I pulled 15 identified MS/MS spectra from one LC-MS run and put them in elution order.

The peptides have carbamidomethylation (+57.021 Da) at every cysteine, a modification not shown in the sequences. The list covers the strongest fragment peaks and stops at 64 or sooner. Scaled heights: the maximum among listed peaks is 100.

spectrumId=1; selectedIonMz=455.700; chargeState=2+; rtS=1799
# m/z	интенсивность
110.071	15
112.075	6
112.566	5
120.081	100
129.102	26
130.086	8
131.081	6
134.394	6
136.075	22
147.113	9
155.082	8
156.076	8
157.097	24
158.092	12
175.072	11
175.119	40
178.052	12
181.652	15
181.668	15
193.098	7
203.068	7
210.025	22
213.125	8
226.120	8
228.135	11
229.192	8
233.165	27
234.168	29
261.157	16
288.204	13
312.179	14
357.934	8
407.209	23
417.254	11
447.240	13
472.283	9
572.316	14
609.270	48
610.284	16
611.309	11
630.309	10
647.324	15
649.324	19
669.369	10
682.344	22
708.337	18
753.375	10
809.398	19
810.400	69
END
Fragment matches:
- y(5), 609.270
- y(1), 175.119
- y(3), 407.209
- y(6), 708.337
- y(1)-NH3, 158.092
- a(2), 175.072
- b(2), 203.068
Call: DSVSDTMR
Probability correct: 0.95
Monoisotopic mass: 909.3862 Da
Species: Mycobacterium tuberculosis

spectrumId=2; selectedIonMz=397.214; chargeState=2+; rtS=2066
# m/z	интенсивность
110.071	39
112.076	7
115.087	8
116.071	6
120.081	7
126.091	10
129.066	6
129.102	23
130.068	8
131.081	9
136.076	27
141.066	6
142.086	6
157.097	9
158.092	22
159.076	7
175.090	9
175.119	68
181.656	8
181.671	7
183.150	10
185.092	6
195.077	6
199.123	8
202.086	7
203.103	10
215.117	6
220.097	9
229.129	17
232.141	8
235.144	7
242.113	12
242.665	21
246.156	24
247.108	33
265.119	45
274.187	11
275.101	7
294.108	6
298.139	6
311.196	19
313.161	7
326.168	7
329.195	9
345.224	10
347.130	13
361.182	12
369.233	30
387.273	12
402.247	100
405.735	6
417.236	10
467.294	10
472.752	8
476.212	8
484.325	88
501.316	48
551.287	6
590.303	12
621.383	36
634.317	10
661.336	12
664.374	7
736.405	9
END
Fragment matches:
- y(4), 402.247
- y(1), 175.119
- y(5), 501.316
- a(2), 265.119
- imm(Y), 136.076
- y(2), 246.156
- y(1)-NH3, 158.092
- y(2)-NH3, 229.129
- y(3), 345.224
- b(2)-H2O, 275.101
- y(6), 664.374
Call: EYVGVAR
Probability correct: 0.99
Monoisotopic mass: 792.4130 Da
Species: Mycobacterium tuberculosis
Apparently also in the isolation window: AGTEPDHPLVR, charge 3, m/z 397.88; its peaks: b(2) 129.066, y(2) 274.187, y(3) 387.273, y(4) 484.325, y(5) 621.383, y(6) 736.405

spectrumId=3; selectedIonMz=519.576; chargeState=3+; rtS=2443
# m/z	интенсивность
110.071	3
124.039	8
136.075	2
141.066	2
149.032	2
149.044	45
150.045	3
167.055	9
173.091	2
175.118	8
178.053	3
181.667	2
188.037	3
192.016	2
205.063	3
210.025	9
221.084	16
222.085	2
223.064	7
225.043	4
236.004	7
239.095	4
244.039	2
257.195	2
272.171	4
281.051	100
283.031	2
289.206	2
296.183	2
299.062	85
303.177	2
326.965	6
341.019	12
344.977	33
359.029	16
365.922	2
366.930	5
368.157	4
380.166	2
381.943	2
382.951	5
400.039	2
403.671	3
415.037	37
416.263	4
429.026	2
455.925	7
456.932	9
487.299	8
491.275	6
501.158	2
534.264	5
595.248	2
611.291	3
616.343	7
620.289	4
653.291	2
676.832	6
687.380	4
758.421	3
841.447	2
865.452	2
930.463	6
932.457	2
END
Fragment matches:
- y(1), 175.118
- y(4), 487.299
- y(5), 616.343
- y(9), 930.463
- y(13) 2+, 676.832
- y(10) 2+, 534.264
- y(12) 2+, 620.289
- y(3), 416.263
- y(6), 687.380
- imm(H), 110.071
- y(7), 758.421
- b(2), 205.063
- y(12)-H2O 2+, 611.291
- y(2), 303.177
- b(2)-CH4SO, 141.066
Call: GM(ox)IGDHGDAAEAIQR
Probability correct: 0.90
Monoisotopic mass: 1555.7049 Da
Species: Mycobacterium tuberculosis

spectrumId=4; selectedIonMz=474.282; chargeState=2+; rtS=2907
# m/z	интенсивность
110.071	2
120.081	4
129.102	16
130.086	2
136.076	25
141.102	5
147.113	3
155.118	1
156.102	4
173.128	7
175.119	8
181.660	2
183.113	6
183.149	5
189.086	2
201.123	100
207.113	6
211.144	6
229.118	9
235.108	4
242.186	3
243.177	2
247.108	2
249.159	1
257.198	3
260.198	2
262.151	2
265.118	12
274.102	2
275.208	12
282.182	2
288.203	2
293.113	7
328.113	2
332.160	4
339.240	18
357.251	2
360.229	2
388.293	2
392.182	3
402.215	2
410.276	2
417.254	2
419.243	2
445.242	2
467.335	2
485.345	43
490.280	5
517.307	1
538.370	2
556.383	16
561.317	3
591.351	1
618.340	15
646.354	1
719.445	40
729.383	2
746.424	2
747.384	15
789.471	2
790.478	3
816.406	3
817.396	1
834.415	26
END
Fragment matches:
- a(2), 201.123
- y(4), 485.345
- y(6), 719.445
- imm(Y), 136.076
- internal PLK, 339.240
- y(1)-H2O, 129.102
- y(5), 556.383
- y(2), 275.208
- b(2), 229.118
- internal YA-CO, 207.113
- internal PL, 211.144
- internal PL-CO, 183.149
- internal YAP, 332.160
- internal YA, 235.108
- y(1), 147.113
- b(3), 392.182
- y(2)-H2O, 257.198
- internal LK, 242.186
- internal IYAP, 445.242
- y(6) 2+, 360.229
- y(1)-NH3, 130.086
- y(4)-H2O, 467.335
- y(4) 2+, 243.177
- internal APL, 282.182
- y(3), 388.293
- internal APLK, 410.276
Call: DIYAPLKK
Probability correct: 0.99
Monoisotopic mass: 946.5488 Da
Species: Mycobacterium tuberculosis
Apparently also in the isolation window: ISEGAAMIR, charge 2, m/z 474.25; its peaks: y(1) 175.119, y(2) 288.203, y(3) 419.243, y(4) 490.280, y(5) 561.317, y(6) 618.340, y(7) 747.384, y(8) 834.415

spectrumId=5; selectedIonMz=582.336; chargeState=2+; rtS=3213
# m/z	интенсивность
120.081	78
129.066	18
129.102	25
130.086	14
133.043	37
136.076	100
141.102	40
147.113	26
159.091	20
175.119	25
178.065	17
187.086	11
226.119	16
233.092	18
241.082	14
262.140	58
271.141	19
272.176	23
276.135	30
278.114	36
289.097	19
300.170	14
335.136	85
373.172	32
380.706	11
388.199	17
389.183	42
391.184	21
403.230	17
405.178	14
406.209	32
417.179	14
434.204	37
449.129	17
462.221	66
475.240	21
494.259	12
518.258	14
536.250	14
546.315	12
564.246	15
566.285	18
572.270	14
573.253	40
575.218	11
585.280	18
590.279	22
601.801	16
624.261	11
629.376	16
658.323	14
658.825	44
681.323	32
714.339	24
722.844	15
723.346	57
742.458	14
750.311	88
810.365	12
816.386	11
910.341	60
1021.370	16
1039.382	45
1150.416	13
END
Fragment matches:
- y(1), 175.119
- b(2), 129.066
- y(5), 629.376
- y(6), 742.458
Call: AGVGHIQVLNR
Probability correct: 0.90
Monoisotopic mass: 1162.6571 Da
Species: Mycobacterium tuberculosis
Apparently also in the isolation window: YNGVFQECCQAEDK, charge 3, m/z 583.24; its peaks: y(1) 147.113, y(2) 262.140, b(2) 278.114, b(3) 335.136, y(3) 391.184, b(4) 434.204, y(4) 462.221, y(5) 590.279, y(6) 750.311, y(7) 910.341, y(8) 1039.382

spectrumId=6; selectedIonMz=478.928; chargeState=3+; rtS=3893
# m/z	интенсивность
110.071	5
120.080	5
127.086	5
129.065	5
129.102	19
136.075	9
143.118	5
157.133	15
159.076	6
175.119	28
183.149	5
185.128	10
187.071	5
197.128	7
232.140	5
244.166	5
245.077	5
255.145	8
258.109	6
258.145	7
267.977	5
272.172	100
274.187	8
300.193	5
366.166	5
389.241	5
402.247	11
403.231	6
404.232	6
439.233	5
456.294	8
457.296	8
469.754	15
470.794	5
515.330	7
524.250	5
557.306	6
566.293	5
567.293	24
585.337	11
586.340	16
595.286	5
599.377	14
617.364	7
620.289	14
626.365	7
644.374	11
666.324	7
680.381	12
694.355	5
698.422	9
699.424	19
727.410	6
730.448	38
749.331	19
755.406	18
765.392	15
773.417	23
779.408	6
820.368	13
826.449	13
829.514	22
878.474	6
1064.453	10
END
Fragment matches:
- y(2), 272.172
- y(1), 175.119
- b(8), 765.392
- y(2)-NH3, 255.145
- b(9), 878.474
- y(5), 557.306
- b(7), 694.355
- imm(H), 110.071
Call: VSGEHLAALAVDPR
Probability correct: 0.90
Monoisotopic mass: 1433.7627 Da
Species: Mycobacterium tuberculosis
Apparently also in the isolation window: TGVIEALPR, charge 2, m/z 478.28; its peaks: b(2) 159.076, b(3) 258.145, y(4) 456.294, y(5) 585.337, y(6) 698.422

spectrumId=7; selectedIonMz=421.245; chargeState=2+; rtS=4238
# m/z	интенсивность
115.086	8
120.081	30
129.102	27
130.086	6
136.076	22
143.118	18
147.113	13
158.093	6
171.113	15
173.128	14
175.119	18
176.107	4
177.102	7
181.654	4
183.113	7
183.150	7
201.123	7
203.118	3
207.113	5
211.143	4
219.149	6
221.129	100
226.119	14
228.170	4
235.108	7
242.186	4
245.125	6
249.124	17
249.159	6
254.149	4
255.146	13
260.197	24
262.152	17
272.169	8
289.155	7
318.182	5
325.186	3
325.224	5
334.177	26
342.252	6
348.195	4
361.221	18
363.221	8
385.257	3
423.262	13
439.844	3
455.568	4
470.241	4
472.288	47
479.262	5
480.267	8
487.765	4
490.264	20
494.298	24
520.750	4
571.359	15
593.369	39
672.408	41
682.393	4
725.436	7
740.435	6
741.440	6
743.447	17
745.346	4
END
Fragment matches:
- a(2), 221.129
- y(5), 593.369
- imm(F), 120.081
- y(1)-H2O, 129.102
- internal VAY, 334.177
- y(4), 494.298
- y(2), 260.197
- imm(Y), 136.076
- b(2), 249.124
- y(1), 147.113
- y(3), 423.262
- y(1)-NH3, 130.086
- y(6), 740.435
- internal FVA, 318.182
- y(2)-H2O, 242.186
- b(3), 348.195
Call: TFVAYLK
Probability correct: 0.99
Monoisotopic mass: 840.4745 Da
Species: Mycobacterium tuberculosis
Apparently also in the isolation window: VATVSLPR, charge 2, m/z 421.76; its peaks: b(2) 171.113, y(1) 175.119, y(3) 385.257, y(4) 472.288, y(5) 571.359, y(6) 672.408, y(7) 743.447

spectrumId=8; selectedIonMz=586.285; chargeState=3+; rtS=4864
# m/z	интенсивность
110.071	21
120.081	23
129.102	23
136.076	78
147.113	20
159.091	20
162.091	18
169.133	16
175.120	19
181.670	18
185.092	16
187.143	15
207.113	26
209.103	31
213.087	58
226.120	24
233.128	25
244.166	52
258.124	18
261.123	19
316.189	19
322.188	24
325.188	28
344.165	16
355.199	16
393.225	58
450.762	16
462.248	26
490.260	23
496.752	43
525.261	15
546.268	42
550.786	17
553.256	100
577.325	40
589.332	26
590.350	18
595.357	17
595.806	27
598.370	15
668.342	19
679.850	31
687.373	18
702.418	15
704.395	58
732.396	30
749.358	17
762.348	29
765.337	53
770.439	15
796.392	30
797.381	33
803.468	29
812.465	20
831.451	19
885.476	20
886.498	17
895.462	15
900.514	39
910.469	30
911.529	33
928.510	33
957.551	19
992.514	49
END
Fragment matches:
- b(5), 553.256
- imm(Y), 136.076
- b(4), 393.225
- b(7), 765.337
- y(2), 244.166
- y(8), 992.514
- y(8)-CH4SO, 928.510
- b(2), 209.103
- y(6), 796.392
- y(6)-CH4SO, 732.396
- b(3), 322.188
- y(1)-H2O, 129.102
- imm(H), 110.071
- y(1), 147.113
- internal PVM(ox)YLE, 749.358
- y(3)-H2O, 355.199
- internal PVM(ox), 344.165
- y(7), 895.462
- a(5), 525.261
Call: HAIACPDPVM(ox)YLEPK
Probability correct: 0.99
Monoisotopic mass: 1755.8324 Da
Species: Mycobacterium tuberculosis

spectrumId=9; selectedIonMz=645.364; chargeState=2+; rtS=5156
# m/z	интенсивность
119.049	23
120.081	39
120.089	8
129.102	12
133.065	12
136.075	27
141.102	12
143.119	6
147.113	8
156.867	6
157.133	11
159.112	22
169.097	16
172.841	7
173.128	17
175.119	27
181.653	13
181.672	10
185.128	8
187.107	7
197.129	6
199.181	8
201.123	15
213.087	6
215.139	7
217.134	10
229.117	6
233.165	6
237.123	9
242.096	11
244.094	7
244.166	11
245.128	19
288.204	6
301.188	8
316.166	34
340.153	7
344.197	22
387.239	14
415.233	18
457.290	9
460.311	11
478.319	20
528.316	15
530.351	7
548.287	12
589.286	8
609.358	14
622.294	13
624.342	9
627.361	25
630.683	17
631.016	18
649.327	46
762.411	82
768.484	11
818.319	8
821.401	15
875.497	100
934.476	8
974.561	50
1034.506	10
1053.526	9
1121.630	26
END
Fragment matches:
- y(8), 875.497
- y(7), 762.411
- y(9), 974.561
- y(6), 649.327
- imm(F), 120.081
- b(3), 316.166
- y(1), 175.119
- y(10), 1121.630
- internal PFV, 344.197
- internal PF, 245.128
- b(4), 415.233
- b(2), 169.097
- b(5), 528.316
- a(4), 387.239
- a(2), 141.102
- internal PF-CO, 217.134
- internal LT, 215.139
- internal LT-H2O, 197.129
Call: APFVLLTSNATR
Probability correct: 0.99
Monoisotopic mass: 1288.7139 Da
Species: Mycobacterium tuberculosis

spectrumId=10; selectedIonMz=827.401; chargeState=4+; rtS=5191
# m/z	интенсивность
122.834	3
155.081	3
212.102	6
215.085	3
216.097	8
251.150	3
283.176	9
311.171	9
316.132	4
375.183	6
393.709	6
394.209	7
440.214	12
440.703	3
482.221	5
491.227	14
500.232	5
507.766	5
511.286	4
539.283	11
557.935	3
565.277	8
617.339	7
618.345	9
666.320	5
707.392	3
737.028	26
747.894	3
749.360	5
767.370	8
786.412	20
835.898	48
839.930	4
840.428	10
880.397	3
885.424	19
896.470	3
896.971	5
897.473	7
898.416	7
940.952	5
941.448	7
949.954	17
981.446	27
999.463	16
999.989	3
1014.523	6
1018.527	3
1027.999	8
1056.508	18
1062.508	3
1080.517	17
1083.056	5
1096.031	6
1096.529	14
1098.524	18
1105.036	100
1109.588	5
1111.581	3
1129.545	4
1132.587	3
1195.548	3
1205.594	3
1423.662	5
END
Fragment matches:
- y(20) 2+, 1105.036
- y(14) 2+, 835.898
- b(9)-H2O, 981.446
- y(20) 3+, 737.028
- y(6), 786.412
- y(19) 2+, 1056.508
- b(10), 1098.524
- y(16) 2+, 949.954
- b(10)-H2O, 1080.517
- b(9), 999.463
- y(20)-NH3 2+, 1096.529
- b(9)-H2O 2+, 491.227
- internal PGGVE, 440.214
- internal PGGVEV, 539.283
- internal VPGG, 311.171
- y(18) 2+, 1027.999
- b(5), 565.277
- b(7), 767.370
- y(16)-NH3 2+, 941.448
- b(8), 898.416
- y(20)-H2O 2+, 1096.031
- y(6) 2+, 393.709
- y(8), 1014.523
- b(7)-H2O 2+, 375.183
- internal PGG, 212.102
- b(7)-H2O, 749.360
- b(6), 666.320
- y(16)-H2O 2+, 940.952
- b(9) 2+, 500.232
- y(8) 2+, 507.766
- y(9), 1129.545
- b(2), 251.150
- b(8)-H2O 2+, 440.703
- b(8)-H2O, 880.397
- internal PG, 155.081
Call: LHEGQTTMTVPGGVEVPVETDDIDHFGNRR
Probability correct: 0.99
Monoisotopic mass: 3305.5735 Da
Species: Mycobacterium tuberculosis

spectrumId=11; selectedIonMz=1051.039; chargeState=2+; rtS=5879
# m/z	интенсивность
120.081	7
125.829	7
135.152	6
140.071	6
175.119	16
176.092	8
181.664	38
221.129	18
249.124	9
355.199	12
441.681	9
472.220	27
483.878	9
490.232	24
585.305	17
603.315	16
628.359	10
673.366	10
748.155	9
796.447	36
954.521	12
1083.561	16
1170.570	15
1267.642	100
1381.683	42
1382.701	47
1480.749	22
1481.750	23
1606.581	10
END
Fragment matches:
- y(12), 1267.642
- y(13), 1381.683
- y(7), 796.447
- b(5)-H2O, 490.232
- y(14) isotope, 1481.750
- y(14), 1480.749
- a(2), 221.129
- y(10), 1083.561
- b(6)-H2O, 603.315
- y(1), 175.119
- y(9), 954.521
- y(5), 628.359
- b(2), 249.124
- imm(F), 120.081
Call: TFSATIVNPSEGTPAGPWLR
Probability correct: 0.99
Monoisotopic mass: 2100.0640 Da
Species: Mycobacterium tuberculosis

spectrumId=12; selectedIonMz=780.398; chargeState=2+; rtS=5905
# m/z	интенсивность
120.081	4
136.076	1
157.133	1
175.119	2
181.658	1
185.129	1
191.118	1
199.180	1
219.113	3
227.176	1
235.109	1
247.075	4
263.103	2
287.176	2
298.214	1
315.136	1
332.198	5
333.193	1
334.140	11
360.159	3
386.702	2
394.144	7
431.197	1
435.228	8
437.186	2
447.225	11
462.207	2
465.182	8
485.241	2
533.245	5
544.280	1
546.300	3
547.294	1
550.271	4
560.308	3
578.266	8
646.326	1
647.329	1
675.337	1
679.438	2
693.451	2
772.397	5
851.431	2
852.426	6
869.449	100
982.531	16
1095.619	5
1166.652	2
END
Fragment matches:
- y(8), 869.449
- y(9), 982.531
- internal DFAL, 447.225
- internal DFA, 334.140
- y(8) 2+, 435.228
- b(4), 465.182
- b(5), 578.266
- b(3), 394.144
- y(8)-NH3, 852.426
- y(10), 1095.619
- y(7), 772.397
- internal FAL, 332.198
- imm(F), 120.081
- a(5), 550.271
- b(2), 247.075
- internal FA, 219.113
- y(5), 546.300
- y(11), 1166.652
- y(1), 175.119
- y(7) 2+, 386.702
- a(4), 437.186
- internal DF, 263.103
- y(8)-H2O, 851.431
- internal FA-CO, 191.118
- internal ALL, 298.214
- internal AL, 185.129
- internal LL, 227.176
- y(6), 675.337
- internal DF-CO, 235.109
- internal AL-CO, 157.133
- internal LL-CO, 199.180
Call: MDFALLPPEVNSAR
Probability correct: 0.99
Monoisotopic mass: 1558.7814 Da
Species: Mycobacterium tuberculosis

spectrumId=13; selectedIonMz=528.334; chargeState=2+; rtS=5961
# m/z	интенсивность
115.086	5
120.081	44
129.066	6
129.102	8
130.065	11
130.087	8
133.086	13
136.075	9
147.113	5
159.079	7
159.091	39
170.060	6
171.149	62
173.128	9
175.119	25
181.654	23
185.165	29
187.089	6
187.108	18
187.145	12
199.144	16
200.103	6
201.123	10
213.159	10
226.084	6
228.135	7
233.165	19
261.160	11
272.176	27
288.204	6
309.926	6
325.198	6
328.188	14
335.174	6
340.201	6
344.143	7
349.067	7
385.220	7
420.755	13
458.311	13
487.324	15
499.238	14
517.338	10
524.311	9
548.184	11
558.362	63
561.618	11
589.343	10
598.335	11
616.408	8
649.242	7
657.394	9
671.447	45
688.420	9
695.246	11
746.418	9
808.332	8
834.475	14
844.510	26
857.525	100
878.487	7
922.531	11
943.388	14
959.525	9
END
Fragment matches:
- y(8), 857.525
- y(6), 558.362
- a(2), 171.149
- y(7), 671.447
- imm(W), 159.091
- b(2), 199.144
- y(5), 487.324
- y(8)-NH3 2+, 420.755
- y(1)-NH3, 130.087
- y(1)-H2O, 129.102
- b(3), 385.220
- internal GGL, 228.135
- y(1), 147.113
Call: VVWIAGGLLK
Probability correct: 0.99
Monoisotopic mass: 1054.6539 Da
Species: Mycobacterium tuberculosis

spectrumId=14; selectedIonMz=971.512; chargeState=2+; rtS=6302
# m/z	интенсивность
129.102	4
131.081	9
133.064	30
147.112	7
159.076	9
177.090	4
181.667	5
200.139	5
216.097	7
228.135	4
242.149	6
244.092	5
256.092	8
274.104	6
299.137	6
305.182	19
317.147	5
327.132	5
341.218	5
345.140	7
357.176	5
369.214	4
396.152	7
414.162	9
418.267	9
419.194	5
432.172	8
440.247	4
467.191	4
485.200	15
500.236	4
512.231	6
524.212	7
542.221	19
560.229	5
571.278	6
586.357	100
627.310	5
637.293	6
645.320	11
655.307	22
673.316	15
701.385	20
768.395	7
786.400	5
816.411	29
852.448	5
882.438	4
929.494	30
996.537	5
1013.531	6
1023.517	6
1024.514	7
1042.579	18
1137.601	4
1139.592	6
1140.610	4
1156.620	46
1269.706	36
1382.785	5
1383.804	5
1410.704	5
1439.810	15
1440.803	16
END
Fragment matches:
- y(6), 586.357
- y(11), 1156.620
- y(12), 1269.706
- y(9), 929.494
- y(8), 816.411
- b(8)-H2O, 655.307
- y(7), 701.385
- y(3), 305.182
- b(7)-H2O, 542.221
- y(10), 1042.579
- y(14) isotope, 1440.803
- y(14), 1439.810
- b(6)-H2O, 485.200
- b(8), 673.316
- a(8), 645.320
- b(5)-H2O, 414.162
- y(4), 418.267
- a(2), 131.081
- b(2), 159.076
- internal GTD-H2O, 256.092
- b(5), 432.172
- y(1), 147.112
- b(3), 216.097
- internal AGTD, 345.140
- b(9)-H2O, 768.395
- b(11), 1013.531
- y(11)-NH3, 1139.592
- b(4)-H2O, 299.137
- internal GTD, 274.104
- internal AGL, 242.149
- internal LIN, 341.218
- internal DAGL, 357.176
- y(13), 1382.785
- b(7), 560.229
- b(4), 317.147
- internal DAG, 244.092
- b(9), 786.400
- y(2)-H2O, 200.139
- y(1)-H2O, 129.102
- internal IN, 228.135
- b(10)-H2O, 882.438
- internal PALS, 369.214
Call: SAGTDAGLINLLDDPALSAK
Probability correct: 0.99
Monoisotopic mass: 1941.0055 Da
Species: Mycobacterium tuberculosis

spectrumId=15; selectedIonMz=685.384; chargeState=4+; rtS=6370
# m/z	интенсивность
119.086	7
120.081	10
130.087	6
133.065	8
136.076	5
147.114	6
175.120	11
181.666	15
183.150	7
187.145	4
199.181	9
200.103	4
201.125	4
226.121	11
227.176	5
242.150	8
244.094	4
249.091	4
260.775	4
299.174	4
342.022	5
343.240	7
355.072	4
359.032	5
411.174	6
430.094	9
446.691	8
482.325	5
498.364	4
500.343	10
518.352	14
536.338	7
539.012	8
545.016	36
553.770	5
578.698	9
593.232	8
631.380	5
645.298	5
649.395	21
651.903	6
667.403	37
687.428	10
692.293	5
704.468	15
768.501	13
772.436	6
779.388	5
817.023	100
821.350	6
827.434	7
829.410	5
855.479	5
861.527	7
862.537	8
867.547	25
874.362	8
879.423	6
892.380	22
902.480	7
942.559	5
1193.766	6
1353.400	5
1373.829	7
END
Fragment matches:
- y(15) 2+, 817.023
- y(15) 3+, 545.016
- y(16) 2+, 867.547
- b(8), 892.380
- y(13) 2+, 704.468
- y(14) 2+, 768.501
- y(16) 3+, 578.698
- b(5), 593.232
- b(8)-H2O, 874.362
- internal VAA, 242.150
- b(7), 821.350
- y(11), 1193.766
- y(1)-NH3, 130.087
- y(1), 147.114
- b(6), 692.293
- b(2), 249.091
Call: M(ox)TTQDVEAITPQTLINIRPVVAAIK
Probability correct: 0.90
Monoisotopic mass: 2737.5048 Da
Species: Mycobacterium tuberculosis

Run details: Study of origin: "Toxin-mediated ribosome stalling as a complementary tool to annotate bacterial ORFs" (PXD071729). The sample was taken from Mycobacterium tuberculosis H37Rv. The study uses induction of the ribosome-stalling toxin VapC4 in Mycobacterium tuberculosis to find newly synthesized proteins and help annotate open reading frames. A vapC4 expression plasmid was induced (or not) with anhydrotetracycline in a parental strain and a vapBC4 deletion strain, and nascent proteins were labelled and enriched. The peptides come from proteins digested with trypsin. Instrument | Orbitrap Eclipse.